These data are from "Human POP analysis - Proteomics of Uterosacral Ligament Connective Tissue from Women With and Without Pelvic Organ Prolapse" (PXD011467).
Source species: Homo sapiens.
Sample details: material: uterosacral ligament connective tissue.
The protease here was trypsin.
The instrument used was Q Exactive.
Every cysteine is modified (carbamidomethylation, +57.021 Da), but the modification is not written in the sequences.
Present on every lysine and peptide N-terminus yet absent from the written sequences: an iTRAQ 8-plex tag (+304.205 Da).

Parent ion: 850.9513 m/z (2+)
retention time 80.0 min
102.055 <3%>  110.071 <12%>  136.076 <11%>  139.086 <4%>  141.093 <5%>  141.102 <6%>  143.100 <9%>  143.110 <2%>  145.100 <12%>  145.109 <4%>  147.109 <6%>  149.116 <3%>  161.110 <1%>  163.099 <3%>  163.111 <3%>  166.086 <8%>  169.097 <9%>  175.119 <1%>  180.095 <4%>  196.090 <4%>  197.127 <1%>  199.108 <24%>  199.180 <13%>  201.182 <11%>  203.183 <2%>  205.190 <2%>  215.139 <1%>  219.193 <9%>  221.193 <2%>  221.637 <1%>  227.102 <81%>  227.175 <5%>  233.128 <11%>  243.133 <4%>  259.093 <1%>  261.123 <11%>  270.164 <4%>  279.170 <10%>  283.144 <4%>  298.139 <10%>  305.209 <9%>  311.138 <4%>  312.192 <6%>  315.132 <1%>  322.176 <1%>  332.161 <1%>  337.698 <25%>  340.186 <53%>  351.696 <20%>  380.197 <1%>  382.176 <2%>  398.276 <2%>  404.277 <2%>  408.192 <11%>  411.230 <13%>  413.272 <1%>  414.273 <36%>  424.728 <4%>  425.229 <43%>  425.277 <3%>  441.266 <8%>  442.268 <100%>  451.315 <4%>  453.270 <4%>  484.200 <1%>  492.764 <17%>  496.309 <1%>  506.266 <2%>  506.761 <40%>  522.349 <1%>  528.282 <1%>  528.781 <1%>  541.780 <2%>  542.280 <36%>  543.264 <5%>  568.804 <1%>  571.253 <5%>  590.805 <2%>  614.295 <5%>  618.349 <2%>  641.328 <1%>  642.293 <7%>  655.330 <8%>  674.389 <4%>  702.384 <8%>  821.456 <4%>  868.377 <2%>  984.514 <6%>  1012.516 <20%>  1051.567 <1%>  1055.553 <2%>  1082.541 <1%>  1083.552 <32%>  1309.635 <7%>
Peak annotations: 442.268 -> b1 | 340.186 -> int PEL | 506.761 -> b5^2 | 414.273 -> a1 | 542.280 -> b6^2 | 1083.552 -> b6 | 1012.516 -> b5 | 110.071 -> Imm-H | 408.192 -> int PYF | 136.076 -> Imm-Y | 279.170 -> y2 | 298.139 -> int APE | 305.209 -> tag ion | 166.086 -> y1 | 655.330 -> b8^2 | 702.384 -> b3 | 1309.635 -> b8 | 642.293 -> int PYFYA | 571.253 -> int PYFY | 674.389 -> a3 | 453.270 -> int PELL | 102.055 -> Imm-E | 1055.553 -> a6 | 382.176 -> int FYA | 590.805 -> b7^2 | 618.349 -> y5 | 322.176 -> int PEL-H2O | 332.161 -> int YAP
Best candidate: HPYFYAPELLF
Assignment confidence: 0.99
Mods: only the fixed ones | Formula: C79[13C]7H117N16[15N]O19 | Precursor mass error: -2.1 ppm | Matched intensity: 50% | Bond coverage: 8 of 10 | Source protein: Albumin (ALB, P02768) | Organism: Homo sapiens | Precursor neutral mass: 1699.888 Da | Peptide ends: one end was not made by the enzyme